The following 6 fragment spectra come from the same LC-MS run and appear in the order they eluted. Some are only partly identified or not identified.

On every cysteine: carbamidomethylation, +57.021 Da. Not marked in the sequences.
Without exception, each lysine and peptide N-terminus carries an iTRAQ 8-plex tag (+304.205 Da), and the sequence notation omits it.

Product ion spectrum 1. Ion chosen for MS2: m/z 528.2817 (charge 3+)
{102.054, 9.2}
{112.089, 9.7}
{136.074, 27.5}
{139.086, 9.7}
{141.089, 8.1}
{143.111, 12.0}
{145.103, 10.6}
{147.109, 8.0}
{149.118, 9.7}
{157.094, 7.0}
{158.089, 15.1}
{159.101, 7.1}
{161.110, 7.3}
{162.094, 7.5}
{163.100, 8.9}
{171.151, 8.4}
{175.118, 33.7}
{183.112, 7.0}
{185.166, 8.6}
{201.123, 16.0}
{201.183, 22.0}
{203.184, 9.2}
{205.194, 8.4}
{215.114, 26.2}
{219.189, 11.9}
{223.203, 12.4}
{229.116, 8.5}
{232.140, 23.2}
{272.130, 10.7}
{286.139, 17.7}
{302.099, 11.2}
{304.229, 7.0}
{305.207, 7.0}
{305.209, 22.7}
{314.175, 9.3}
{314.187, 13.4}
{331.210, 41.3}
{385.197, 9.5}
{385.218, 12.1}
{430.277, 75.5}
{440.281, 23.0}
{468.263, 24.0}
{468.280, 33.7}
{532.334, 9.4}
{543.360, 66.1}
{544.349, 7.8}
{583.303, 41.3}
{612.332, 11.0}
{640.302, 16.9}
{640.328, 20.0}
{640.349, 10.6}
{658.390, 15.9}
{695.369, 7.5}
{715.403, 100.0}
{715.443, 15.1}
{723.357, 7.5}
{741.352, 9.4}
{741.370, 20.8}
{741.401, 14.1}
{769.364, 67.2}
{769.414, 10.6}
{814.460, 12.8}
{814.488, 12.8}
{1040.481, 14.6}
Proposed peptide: no reliable match

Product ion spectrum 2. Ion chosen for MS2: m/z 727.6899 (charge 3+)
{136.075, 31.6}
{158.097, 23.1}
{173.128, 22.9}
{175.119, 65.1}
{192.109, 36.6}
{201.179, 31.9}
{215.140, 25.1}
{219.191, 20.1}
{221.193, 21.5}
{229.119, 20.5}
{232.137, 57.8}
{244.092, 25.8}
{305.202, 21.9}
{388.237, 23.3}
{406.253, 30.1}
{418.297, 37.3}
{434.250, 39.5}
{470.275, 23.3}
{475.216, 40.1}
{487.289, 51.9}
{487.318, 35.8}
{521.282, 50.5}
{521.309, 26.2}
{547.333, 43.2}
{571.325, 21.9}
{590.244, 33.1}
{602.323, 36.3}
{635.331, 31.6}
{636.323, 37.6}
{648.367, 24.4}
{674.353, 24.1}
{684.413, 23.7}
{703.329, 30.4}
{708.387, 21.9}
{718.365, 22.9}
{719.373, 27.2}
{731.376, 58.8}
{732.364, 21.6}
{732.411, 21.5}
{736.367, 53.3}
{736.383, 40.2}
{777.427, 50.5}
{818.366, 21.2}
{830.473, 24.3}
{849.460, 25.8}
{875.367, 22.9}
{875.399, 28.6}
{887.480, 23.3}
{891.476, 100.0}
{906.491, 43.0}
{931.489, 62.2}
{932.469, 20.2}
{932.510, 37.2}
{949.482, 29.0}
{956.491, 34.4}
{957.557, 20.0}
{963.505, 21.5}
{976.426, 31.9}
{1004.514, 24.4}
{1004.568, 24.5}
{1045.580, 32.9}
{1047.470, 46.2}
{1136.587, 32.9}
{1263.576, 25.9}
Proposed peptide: unassigned

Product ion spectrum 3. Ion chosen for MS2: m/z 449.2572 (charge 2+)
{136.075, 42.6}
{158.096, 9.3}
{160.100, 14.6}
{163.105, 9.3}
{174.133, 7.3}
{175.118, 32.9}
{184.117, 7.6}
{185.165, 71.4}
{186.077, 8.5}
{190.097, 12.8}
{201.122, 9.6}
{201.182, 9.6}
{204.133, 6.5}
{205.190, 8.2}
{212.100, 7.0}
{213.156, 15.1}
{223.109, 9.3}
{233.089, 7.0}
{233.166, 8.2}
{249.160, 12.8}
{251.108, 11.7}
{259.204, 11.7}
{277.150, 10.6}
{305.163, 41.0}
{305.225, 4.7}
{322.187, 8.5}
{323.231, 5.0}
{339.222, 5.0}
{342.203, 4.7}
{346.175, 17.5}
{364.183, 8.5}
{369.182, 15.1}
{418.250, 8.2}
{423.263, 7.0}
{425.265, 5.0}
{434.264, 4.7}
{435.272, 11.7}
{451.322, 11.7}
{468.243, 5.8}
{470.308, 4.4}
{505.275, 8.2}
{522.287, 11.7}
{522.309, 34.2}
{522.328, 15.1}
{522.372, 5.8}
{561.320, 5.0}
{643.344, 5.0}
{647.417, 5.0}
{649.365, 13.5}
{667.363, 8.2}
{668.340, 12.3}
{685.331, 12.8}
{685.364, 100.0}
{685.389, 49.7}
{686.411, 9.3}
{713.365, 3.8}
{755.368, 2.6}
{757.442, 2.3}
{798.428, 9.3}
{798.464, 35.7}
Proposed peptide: unassigned

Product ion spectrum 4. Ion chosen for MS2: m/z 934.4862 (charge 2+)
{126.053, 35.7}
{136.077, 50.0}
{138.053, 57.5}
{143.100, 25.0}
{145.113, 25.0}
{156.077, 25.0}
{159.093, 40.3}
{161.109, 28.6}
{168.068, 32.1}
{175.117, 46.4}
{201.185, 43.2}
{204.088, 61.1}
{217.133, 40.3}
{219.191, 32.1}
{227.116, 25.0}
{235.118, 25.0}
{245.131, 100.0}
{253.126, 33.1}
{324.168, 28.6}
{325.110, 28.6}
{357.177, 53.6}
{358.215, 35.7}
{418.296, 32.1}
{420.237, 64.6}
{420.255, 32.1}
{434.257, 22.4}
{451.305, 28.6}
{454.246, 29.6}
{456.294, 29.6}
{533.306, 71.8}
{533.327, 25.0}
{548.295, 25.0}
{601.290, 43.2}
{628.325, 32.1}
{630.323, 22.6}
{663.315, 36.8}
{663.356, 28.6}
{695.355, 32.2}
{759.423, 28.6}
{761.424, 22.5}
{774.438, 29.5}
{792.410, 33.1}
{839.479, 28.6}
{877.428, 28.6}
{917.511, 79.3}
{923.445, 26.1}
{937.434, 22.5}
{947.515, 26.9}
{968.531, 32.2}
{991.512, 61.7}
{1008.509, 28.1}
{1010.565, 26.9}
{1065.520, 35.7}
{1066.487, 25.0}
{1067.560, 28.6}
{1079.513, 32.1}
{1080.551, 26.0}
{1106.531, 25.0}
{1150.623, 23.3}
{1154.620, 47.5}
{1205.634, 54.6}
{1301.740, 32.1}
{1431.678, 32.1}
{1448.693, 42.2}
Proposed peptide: DQDVDMAMIEQLR
Probability correct: 65%
Could also be: none
Interpreted peaks:
m/z 420.24: b1
m/z 991.51: y8
m/z 175.12: y1
m/z 1448.69: y12
m/z 663.32: b3
m/z 1079.51: b7
m/z 1431.68: y12-NH3
m/z 877.43: b5
m/z 548.30: b2
m/z 1106.53: y9

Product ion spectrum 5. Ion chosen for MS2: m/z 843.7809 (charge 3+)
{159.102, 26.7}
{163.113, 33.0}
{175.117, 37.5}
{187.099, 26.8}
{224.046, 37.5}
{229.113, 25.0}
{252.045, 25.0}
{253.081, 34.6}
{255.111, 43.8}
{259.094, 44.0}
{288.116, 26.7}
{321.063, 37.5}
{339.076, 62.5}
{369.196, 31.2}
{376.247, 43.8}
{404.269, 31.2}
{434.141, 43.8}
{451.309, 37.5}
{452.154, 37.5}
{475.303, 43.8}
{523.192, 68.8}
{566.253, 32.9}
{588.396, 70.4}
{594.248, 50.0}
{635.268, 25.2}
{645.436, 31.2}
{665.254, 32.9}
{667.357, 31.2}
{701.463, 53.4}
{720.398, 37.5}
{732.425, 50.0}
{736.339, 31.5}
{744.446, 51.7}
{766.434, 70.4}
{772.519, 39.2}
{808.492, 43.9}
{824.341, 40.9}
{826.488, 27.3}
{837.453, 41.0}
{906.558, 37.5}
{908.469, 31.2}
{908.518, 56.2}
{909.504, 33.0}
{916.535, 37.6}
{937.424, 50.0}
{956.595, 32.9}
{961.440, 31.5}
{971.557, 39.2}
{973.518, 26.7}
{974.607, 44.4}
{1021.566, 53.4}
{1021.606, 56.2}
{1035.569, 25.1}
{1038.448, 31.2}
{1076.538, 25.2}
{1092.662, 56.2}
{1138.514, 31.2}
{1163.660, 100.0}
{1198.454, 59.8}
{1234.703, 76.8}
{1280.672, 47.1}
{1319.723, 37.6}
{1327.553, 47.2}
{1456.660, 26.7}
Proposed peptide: unknown

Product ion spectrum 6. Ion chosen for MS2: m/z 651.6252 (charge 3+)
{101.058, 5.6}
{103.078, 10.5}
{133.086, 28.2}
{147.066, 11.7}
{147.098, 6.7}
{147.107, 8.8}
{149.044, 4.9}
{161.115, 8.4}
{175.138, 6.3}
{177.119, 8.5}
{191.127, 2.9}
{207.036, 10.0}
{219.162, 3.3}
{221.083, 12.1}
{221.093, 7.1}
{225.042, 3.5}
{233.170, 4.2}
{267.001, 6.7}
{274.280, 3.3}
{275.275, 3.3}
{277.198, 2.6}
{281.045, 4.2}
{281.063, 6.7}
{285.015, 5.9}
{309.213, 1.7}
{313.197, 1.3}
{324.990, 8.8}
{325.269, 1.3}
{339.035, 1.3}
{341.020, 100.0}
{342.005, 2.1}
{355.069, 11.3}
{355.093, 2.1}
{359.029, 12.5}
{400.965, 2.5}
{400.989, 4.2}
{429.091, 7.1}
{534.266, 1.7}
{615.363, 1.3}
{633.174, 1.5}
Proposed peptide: no reliable match

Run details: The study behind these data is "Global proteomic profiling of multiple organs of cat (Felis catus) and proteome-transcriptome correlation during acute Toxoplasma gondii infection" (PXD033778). Derived from Felis catus. Sample details: time: 7 days post-infection. The protease used was trypsin. Instrument used: TripleTOF 5600.